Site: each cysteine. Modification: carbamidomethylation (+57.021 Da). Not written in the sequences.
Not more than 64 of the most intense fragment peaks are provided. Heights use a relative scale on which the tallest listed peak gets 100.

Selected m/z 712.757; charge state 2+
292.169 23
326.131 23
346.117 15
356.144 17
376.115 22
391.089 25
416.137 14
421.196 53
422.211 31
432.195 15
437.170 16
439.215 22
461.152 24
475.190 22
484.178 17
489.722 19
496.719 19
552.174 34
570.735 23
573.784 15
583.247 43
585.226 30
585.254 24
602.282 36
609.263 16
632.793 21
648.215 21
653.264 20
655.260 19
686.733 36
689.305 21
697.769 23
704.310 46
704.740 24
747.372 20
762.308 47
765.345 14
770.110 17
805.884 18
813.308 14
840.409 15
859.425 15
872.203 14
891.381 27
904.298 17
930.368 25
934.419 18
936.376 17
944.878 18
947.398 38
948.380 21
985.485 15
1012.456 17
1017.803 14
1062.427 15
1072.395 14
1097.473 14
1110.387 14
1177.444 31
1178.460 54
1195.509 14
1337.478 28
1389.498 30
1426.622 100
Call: SCDDGQCYEYK (0.99)
Mods: only the fixed ones; Elemental formula: C57H81N15O24S2; Bond coverage: 7 of 10; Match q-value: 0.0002; From protein: Thrombospondin type-1 domain-containing protein 7A (Thsd7a, Q69ZU6); Position in protein: 1456-1466; Protein's organism: Mus musculus; Residues the ladder does not order: G5-Q6, E9-K11
Assignments:
292.169 23 unassigned
326.131 23 unassigned
346.117 15 unassigned
356.144 17 unassigned
376.115 22 unassigned
391.089 25 unassigned
416.137 14 unassigned
421.196 53 unassigned
422.211 31 unassigned
432.195 15 unassigned
437.170 16 y6-17(2+)
439.215 22 y3
461.152 24 unassigned
475.190 22 unassigned
484.178 17 unassigned
489.722 19 unassigned
496.719 19 unassigned
552.174 34 unassigned
570.735 23 unassigned
573.784 15 unassigned
583.247 43 unassigned
585.226 30 unassigned
585.254 24 y4-17
602.282 36 y4
609.263 16 unassigned
632.793 21 unassigned
648.215 21 unassigned
653.264 20 unassigned
655.260 19 unassigned
686.733 36 unassigned
689.305 21 unassigned
697.769 23 unassigned
704.310 46 unassigned
704.740 24 unassigned
747.372 20 unassigned
762.308 47 y5
765.345 14 unassigned
770.110 17 unassigned
805.884 18 unassigned
813.308 14 unassigned
840.409 15 unassigned
859.425 15 unassigned
872.203 14 unassigned
891.381 27 unassigned
904.298 17 unassigned
930.368 25 y7-17
934.419 18 unassigned
936.376 17 unassigned
944.878 18 unassigned
947.398 38 y7
948.380 21 unassigned
985.485 15 unassigned
1012.456 17 unassigned
1017.803 14 unassigned
1062.427 15 y8
1072.395 14 unassigned
1097.473 14 unassigned
1110.387 14 unassigned
1177.444 31 y9
1178.460 54 unassigned
1195.509 14 unassigned
1337.478 28 y10
1389.498 30 unassigned
1426.622 100 unassigned

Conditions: Sample origin: Mus musculus. Sample details: material: sperm from caudal epididymis; time: 8 weeks old; multiplexed genotypes: Tmem232 knockout and wild type. The proteins had been digested by trypsin. Instrument of acquisition: timsTOF Pro. Charge deconvolution was applied to those fragments whose charge was readable.